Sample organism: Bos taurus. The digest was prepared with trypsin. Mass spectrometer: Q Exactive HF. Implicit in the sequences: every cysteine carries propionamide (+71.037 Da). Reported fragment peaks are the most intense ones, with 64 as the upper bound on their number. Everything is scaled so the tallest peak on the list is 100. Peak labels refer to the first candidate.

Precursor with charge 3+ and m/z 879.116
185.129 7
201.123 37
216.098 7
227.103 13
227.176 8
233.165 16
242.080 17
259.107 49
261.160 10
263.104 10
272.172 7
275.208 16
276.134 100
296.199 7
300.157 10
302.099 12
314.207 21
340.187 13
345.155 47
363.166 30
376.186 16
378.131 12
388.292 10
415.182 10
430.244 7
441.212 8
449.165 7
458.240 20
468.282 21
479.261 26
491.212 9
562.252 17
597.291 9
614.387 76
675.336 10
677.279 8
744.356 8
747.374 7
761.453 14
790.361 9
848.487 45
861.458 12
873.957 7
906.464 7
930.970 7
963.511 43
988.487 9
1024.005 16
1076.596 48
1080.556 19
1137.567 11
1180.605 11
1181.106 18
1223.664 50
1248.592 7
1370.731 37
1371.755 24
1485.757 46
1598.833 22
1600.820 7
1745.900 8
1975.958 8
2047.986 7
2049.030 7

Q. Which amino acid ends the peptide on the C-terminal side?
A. Lysine [K].

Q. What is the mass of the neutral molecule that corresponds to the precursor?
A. 2634.326 Da; that is (m/z − 1.00728) times 3.

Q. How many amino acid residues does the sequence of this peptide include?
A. Peptide length = 22 residues.

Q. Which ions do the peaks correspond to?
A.
275.208 → y2
388.292 → y3
614.387 → y5
761.453 → y6
848.487 → y7
963.511 → y8
1076.596 → y9
1223.664 → y10
1370.731 → y11
1485.757 → y12
1598.833 → y13
1745.900 → y14
930.970 → y15^2+
1975.958 → y16
988.487 → y16^2+
1024.005 → y17^2+
1080.556 → y18^2+
1180.605 → y20^2+
276.134 → b2
363.166 → b3
259.107 → b2-NH3
345.155 → b3-H2O
458.240 → b4-H2O
185.129 → int. LA
201.123 → int. SI
216.098 → int. QS
227.103 → int. PE
227.176 → int. IL
233.165 → int. FL-CO
261.160 → int. FL
263.104 → int. DF
296.199 → int. SIL-H2O
300.157 → int. LAD
302.099 → int. ADD
314.207 → int. SIL
340.187 → int. PEL
376.186 → int. DFL
378.131 → int. DDF
415.182 → int. LADD
449.165 → int. ADDF
468.282 → int. PELK
491.212 → int. DDFL
1181.106 → y20^2+ 13C

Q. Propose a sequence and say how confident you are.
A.
1. FQSILADDFLDFFLDSFPELKK (near certain)

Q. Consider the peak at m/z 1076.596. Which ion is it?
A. Peak m/z 1076.596 -> y9: the last 9 residues (LDSFPELKK), charge 1+.

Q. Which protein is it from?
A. Aminopeptidase B (RNPEP, G3X743), residues 445 to 466 (shared; other genes: 1).

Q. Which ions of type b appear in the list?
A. b2 and b3.